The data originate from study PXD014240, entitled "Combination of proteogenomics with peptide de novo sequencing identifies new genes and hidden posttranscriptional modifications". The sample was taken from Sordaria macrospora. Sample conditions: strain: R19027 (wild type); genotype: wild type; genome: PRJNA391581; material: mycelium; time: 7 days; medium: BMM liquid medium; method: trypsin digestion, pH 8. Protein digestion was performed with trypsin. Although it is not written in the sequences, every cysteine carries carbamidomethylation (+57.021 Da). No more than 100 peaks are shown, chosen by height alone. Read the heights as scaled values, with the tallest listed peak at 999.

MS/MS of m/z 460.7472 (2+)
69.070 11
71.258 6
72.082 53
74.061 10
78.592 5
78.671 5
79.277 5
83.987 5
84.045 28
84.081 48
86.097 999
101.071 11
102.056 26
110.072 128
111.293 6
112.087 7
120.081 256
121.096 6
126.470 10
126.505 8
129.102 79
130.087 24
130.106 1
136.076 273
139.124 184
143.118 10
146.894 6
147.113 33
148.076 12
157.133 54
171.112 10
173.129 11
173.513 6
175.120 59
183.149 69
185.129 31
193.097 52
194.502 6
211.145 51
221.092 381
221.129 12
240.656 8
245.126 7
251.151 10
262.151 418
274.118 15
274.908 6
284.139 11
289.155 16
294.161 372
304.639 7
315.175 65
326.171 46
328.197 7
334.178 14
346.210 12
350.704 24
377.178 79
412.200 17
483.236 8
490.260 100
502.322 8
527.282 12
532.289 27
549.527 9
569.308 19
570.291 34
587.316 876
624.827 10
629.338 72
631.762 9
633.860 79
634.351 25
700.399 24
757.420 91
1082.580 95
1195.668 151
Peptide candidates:
  YGLPLDSR, probability 99%
Modifications: none; Elemental formula: C41H65N11O13; Mass error: +3.8 ppm; Intensity explained: 69%; Precursor neutral mass: 919.480 Da; Order not fixed by the main ion series: none
What each peak is: imm. L/I 86.10, imm. R-NH3 112.09, imm. Y 136.08, GL-CO internal 143.12, GL internal 171.11, y1+ 175.12, LP-CO internal 183.15, a2+ 193.10, LP internal 211.15, b2+ 221.09, y2-NH3+ 245.13, y2+ 262.15, y5++ 294.16, PLD internal 326.17, b3+ 334.18, y6++ 350.70, y3+ 377.18, y4+ 490.26, y5-H2O+ 569.31, y5-NH3+ 570.29, y5+ 587.32, y6+ 700.40, y7+ 757.42